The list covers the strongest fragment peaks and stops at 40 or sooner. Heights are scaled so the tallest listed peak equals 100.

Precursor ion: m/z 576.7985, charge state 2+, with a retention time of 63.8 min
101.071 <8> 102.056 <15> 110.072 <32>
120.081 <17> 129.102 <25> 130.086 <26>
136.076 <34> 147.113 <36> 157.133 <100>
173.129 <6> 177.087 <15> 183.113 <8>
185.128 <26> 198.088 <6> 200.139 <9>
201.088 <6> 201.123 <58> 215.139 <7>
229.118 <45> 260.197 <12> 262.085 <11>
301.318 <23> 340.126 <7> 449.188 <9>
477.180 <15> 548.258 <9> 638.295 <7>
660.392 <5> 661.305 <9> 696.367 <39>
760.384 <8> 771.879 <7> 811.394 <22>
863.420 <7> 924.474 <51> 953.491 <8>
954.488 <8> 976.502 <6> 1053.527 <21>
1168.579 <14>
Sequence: VELDSRYLSA
Confidence in the match: 0.99
Close rivals: none
Mods: none
Monoisotopic mass: 1151.5823 Da
Share of listed intensity explained: 40%
Observed mass: 1151.582 Da
Specificity: one end was not made by the enzyme
Peak annotations: a2 = 201.123, y8 = 924.474, b2 = 229.118, y6 = 696.367, Y immonium = 136.076, y7 = 811.394, y9 = 1053.527, y2 = 177.087, E immonium = 102.056, b7 = 863.420, b8 = 976.502

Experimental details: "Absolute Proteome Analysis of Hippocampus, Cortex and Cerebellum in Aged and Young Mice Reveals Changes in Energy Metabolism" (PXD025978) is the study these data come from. This one is from Mus musculus. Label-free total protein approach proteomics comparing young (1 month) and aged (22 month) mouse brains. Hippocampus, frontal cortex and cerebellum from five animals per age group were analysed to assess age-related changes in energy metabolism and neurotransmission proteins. Sample details: strain: C57BL/10J; extract: SDS lysate, MED FASP LysC and trypsin digest. Protease for the digest: trypsin. The mass spectrometer used was Q Exactive HF, with HCD as the fragmentation method.